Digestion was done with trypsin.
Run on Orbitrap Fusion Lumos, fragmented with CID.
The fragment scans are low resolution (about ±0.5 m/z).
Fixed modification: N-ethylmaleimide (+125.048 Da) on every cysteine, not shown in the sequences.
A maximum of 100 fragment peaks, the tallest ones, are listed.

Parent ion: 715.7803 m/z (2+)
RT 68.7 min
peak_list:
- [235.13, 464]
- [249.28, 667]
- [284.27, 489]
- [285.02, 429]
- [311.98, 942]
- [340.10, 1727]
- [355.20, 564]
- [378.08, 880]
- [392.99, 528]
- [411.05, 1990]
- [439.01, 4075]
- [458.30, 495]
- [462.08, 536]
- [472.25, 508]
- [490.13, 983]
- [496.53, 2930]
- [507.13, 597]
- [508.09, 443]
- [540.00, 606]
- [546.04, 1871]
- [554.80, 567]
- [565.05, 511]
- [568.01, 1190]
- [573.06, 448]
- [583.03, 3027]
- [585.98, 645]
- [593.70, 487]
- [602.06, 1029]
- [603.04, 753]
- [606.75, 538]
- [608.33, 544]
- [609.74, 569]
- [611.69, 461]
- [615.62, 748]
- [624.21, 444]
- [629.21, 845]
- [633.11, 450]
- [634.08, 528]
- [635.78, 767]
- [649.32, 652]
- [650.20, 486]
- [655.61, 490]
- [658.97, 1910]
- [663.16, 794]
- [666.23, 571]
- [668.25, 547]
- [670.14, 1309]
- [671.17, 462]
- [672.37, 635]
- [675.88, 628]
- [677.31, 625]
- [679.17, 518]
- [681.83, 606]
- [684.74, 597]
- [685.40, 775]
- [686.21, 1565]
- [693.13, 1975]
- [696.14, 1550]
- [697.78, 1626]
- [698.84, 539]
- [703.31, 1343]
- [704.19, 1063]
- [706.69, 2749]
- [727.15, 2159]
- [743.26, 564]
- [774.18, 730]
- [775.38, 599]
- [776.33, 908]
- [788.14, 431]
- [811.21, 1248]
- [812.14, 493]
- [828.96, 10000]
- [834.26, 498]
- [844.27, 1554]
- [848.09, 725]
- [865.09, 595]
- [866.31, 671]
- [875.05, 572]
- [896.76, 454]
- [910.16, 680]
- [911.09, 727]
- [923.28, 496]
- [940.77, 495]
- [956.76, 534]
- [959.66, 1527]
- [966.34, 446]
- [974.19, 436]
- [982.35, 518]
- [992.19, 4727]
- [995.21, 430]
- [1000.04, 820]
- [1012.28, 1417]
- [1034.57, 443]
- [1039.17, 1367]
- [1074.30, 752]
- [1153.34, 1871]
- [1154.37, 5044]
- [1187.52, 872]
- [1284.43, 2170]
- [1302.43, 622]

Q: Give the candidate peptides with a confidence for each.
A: [Gln->pyro-Glu]-QCVYDMCAHK (high)

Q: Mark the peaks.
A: 311.98 [a2+], 340.10 [b2+], 355.20 [y3+], 411.05 [a3+], 439.01 [b3+], 496.53 [y7++], 546.04 [y8++], 565.05 [y4-H2O+], 583.03 [y4+], 602.06 [b4+], 706.69 [precursor-H2O++], 811.21 [y6-H2O+], 828.96 [y6+], 848.09 [b6+], 974.19 [y7-H2O+], 992.19 [y7+], 1074.30 [y8-NH3+], 1284.43 [b9+], 1302.43 [y9-NH3+]

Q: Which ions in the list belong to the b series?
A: b2, b3, b4, b6 and b9.

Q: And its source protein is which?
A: Mucin-2 (Fcgbp, E9Q9C6), residues 2253 to 2262.

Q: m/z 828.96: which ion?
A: m/z 828.96 is y6+: the last 6 residues (DMCAHK), charge 1+.

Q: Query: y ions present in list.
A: y3, y4, y6, y7 and y8.